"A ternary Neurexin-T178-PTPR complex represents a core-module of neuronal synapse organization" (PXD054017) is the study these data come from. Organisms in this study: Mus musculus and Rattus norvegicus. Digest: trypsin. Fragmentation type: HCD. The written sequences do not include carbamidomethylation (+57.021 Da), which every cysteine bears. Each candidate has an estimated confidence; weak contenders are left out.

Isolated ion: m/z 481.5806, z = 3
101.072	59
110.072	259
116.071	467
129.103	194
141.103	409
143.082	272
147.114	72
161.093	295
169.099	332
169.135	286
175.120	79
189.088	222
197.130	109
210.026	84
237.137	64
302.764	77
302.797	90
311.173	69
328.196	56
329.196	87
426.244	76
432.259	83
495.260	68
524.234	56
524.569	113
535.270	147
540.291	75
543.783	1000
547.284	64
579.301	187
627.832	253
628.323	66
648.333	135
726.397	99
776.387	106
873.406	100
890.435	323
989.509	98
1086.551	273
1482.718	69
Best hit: STPAPVNQTDREK
Posterior probability: 99%
Elemental formula: C59H99N19O23
Theoretical neutral mass: 1441.7161 Da
Mass error: +2.7 ppm
Matched intensity: 70%
Bond coverage: 10 of 12
Peak assignments:
147.114,y1
432.259,y3
547.284,y4
648.333,y5
776.387,y6
890.435,y7
989.509,y8
495.260,y8^2
1086.551,y9
543.783,y9^2
579.301,y10^2
627.832,y11^2
189.088,b2
129.103,y1-18
873.406,y7-17
535.270,y9-17^2
161.093,a2
141.103,int(PA-28)
169.099,int(PA)
169.135,int(PV-28)
197.130,int(PV)
311.173,int(PVN)
101.072,imm. Q